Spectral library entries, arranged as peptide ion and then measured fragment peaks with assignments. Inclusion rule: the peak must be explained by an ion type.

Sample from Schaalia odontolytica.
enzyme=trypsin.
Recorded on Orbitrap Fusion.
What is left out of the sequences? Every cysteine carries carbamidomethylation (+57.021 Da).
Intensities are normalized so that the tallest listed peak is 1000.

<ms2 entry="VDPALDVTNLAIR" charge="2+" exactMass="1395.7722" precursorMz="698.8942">
<moz>175.118 187.107 215.102 282.181 284.123 312.154 383.190 397.208 468.281 496.276 586.365 687.418 786.487 811.405 901.510 1014.591 1038.547 1085.629 1109.577 1164.665 1182.696</moz>
<intensity>70 53 39 105 71 62 47 177 45 53 99 406 358 60 1000 839 138 319 78 125 918</intensity>
<ann>"y1" "a2" "b2" "internal-PAL" "internal-DPA" "b3" "b4" "internal-DPAL" "a5" "b5" "y5" "y6" "y7" "b8" "y8" "y9" "b10" "y10" "b11" "y11-H2O" "y11"</ann>
</ms2>
How sure: firm, 99%

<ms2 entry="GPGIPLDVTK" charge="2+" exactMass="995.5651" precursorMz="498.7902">
<moz>127.086 129.102 130.086 143.118 147.113 155.081 171.113 173.128 201.123 211.143 212.103 248.160 297.192 325.186 326.170 336.700 347.228 425.239 462.255 526.287 654.381 672.392 785.477 842.498 939.557</moz>
<intensity>53 14 13 225 26 66 41 12 11 12 149 20 322 46 98 11 36 84 48 45 29 1000 22 129 15</intensity>
<ann>"a2" "y1-H2O" "y1-NH3" "internal-GI-CO" "y1" "b2" "internal-GI" "internal-VT-CO" "internal-VT" "internal-IP" "b3" "y2" "a4" "b4" "internal-PLD" "y6(2+)" "y3" "internal-PLDV" "y4" "internal-PLDVT" "y6-H2O" "y6" "y7" "y8" "y9"</ann>
</ms2>
How sure: firm, 99%